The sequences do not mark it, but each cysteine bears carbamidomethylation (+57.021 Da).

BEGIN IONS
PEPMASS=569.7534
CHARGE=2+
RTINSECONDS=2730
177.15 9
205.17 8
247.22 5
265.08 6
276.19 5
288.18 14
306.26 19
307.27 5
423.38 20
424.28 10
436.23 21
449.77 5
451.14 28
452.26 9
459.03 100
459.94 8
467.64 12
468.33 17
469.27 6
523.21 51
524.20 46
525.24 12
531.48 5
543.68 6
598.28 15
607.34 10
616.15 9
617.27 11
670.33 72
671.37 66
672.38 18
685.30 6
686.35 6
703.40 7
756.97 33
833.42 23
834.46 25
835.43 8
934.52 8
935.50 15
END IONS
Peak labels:
  670.33 y5
  523.21 y4
  451.14 b4-H2O
  833.42 y6
  436.23 y3
  306.26 b3
  598.28 b5-H2O
  288.18 b3-H2O
  467.64 y7^2
  177.15 a2
  452.26 b4-H2O M+1
  205.17 b2
  934.52 y7
  703.40 b6
  686.35 b6-NH3
  469.27 b4
  685.30 b6-H2O
  276.19 y2
Proposed sequence: GFTYFSCTR (confidence 0.99)
Taxon: Sus scrofa

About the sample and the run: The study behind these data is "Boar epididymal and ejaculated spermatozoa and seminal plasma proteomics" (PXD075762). The biological source of the sample is Sus scrofa domesticus. Experimental condition: strain: Pietrain; material: epididymal spermatozoa; health: mature fertile; fraction: gel band 15; extract: SDS extraction, SDS-PAGE in-gel tryptic digest. Digest: trypsin. Fragmentation by CID; spectra measured on LTQ Orbitrap Velos. Fragments were measured at unit resolution, so match them within 0.5 m/z.